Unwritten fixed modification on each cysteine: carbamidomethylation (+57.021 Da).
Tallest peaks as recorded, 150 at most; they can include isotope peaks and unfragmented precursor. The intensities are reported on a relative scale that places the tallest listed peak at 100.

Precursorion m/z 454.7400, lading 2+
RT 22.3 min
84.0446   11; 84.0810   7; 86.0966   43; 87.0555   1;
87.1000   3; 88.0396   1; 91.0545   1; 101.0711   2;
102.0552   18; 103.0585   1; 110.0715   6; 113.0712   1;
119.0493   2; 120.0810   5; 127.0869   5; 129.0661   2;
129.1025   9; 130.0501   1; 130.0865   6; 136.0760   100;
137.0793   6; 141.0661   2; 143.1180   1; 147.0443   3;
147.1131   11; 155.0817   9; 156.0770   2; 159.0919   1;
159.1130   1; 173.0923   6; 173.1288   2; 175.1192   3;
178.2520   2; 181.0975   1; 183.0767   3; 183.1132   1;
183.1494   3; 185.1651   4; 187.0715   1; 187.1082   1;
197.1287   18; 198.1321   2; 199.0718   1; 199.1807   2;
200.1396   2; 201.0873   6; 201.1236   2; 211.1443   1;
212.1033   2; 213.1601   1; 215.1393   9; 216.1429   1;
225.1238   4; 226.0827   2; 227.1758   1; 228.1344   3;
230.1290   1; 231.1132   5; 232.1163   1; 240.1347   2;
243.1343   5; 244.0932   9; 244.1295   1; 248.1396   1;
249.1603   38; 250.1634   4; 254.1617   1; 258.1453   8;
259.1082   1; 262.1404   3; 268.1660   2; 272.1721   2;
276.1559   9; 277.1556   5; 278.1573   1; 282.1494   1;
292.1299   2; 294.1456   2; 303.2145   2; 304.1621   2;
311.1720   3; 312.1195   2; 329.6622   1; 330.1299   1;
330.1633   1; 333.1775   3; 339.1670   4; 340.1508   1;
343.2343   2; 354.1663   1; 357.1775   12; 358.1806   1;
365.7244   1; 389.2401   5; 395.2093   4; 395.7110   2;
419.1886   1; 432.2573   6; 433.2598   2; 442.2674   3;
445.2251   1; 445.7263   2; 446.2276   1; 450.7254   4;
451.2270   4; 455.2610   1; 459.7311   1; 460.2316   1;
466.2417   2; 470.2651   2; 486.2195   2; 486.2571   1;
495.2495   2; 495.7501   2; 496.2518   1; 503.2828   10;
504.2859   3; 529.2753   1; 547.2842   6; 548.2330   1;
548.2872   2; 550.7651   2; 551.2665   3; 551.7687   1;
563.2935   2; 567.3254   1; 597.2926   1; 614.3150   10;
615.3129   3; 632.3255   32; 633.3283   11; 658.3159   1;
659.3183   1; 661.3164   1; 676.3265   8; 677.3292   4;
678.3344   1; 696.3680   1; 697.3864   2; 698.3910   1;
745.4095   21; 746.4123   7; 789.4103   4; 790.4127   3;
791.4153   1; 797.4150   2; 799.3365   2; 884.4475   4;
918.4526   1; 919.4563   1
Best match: YLENIEK
Confidence in the match: 0.98
Modifications: none | Molecular formula: C41H65N9O14 | Monoisotopic mass: 907.4651 Da | Intensity explained: 64% | Bond coverage: 6 of 6 | Order not fixed by the main ion series: none
Marked peaks: 136.08 imm Y, 86.10 imm L/I, 249.16 a2, 632.33 y5, 745.41 y6, 102.06 imm E, 357.18 int LEN, 84.04 imm E-H2O, 147.11 y1, 633.33 y5 M+1, 503.28 y4, 614.32 y5-H2O, 276.16 y2, 215.14 int LE-CO, 129.10 y1-H2O, 244.09 int EN, 258.15 y2-H2O, 746.41 y6 M+1, 84.08 imm K-NH3, 137.08 imm Y M+1, 130.09 y1-NH3, 277.16 b2, 243.13 int LE, 389.24 y3, 250.16 a2 M+1, 339.17 int LEN-H2O, 225.12 int LE-H2O, 615.31 y5-H2O M+1, 87.10 imm L/I M+1, 504.29 y4 M+1, 228.13 int NI, 200.14 int NI-CO, 486.22 int ENIE, 470.27 int LENI, 226.08 int EN-H2O, 216.14 int LE-CO M+1, 358.18 int LEN M+1, 87.06 imm N, 486.26 y4-NH3, 103.06 imm E M+1, 278.16 b2 M+1

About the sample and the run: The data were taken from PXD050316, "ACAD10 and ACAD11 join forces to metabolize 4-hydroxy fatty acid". organism=Homo sapiens. HA/SBP-tagged ACAD10 affinity-purified from HepG2 lysate with anti-HA or streptavidin beads; S-Trap digestion with trypsin/LysC; nano-LC reversed-phase C18 gradient; Orbitrap Fusion Lumos DDA with HCD, Orbitrap MS1/MS2; Proteome Discoverer Sequest search. Sample details: material: cell lysate affinity pull-down; extract: anti-HA pull-down. The peptides result from digestion with trypsin. Tandem mass spectra were obtained on Orbitrap Fusion Lumos by means of HCD fragmentation.